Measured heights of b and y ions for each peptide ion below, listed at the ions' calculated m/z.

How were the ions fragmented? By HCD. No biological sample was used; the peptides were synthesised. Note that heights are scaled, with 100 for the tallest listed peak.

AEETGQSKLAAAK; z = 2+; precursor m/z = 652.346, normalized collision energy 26
147.113	26	y1
201.087	51	b2
218.150	28	y2
289.187	18	y3
330.130	22	b3
360.224	15	y4
408.751	1	y8++
431.177	13	b4
437.261	8	y9++
472.738	1	b9++
473.308	12	y5
487.785	65	y10++
488.199	5	b5
508.256	4	b10++
543.775	2	b11++
552.306	100	y11++
579.293	4	b12++
601.403	8	y6
616.257	9	b6
616.828	27	y12++
688.435	32	y7
703.289	7	b7
816.494	15	y8
831.384	3	b8
873.515	51	y9
944.468	11	b9
974.563	40	y10
1015.505	15	b10
1086.543	20	b11
1103.605	28	y11
1157.580	24	b12

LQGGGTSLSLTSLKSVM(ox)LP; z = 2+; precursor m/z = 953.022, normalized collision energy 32
116.071	36	y1
229.155	42	y2
242.150	100	b2
299.171	22	b3
376.190	23	y3
514.262	8	b6
601.294	21	b7
690.385	36	y6
714.378	9	b8
775.429	52	y15++
803.470	24	y7
890.502	35	y8
896.480	12	y18++
914.494	9	b10
991.549	50	y9
1104.633	22	y10
1191.665	48	y11
1304.749	10	y12
1391.781	21	y13
1430.785	8	b15
1663.894	11	y17

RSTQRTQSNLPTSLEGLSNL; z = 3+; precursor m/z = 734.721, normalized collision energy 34
132.102	37	y1
246.145	33	y2
333.177	8	y3
530.268	21	b9++
586.810	48	b10++
635.337	7	b11++
685.860	20	b12++
729.376	55	b13++
785.918	37	b14++
850.440	69	b15++
865.458	23	y16++
878.950	100	b16++
935.492	11	b17++
979.008	8	b18++

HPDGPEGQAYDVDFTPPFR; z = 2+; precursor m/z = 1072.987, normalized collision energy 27
175.119	4	y1
235.119	100	b2
350.146	13	b3
407.167	5	b4
419.240	2	y3
504.220	1	b5
516.293	28	y4
584.239	1	b11++
617.341	5	y5
633.263	4	b6
690.284	1	b7
691.286	1	b13++
764.409	22	y6
818.343	4	b8
869.907	3	y15++
879.436	5	y7
889.380	2	b9
898.418	6	y16++
955.931	3	y17++
978.504	17	y8
1004.458	78	y18++
1052.443	2	b10
1093.531	6	y9
1167.470	5	b11
1256.595	6	y10
1266.539	1	b12
1327.632	7	y11
1381.566	4	b13
1455.690	2	y12
1512.712	6	y13
1528.634	1	b14
1629.682	3	b15
1641.754	1	y14
1738.807	2	y15
1795.829	17	y16
1910.856	16	y17

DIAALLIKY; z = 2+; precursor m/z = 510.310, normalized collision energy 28
182.081	17	y1
229.118	61	b2
300.155	31	b3
310.176	39	y2
325.218	1	y5++
360.736	1	y6++
371.193	24	b4
396.255	1	y7++
419.773	1	b8++
423.260	16	y3
452.797	1	y8++
484.277	21	b5
536.344	17	y4
597.361	25	b6
649.428	24	y5
710.445	6	b7
720.465	27	y6
791.503	100	y7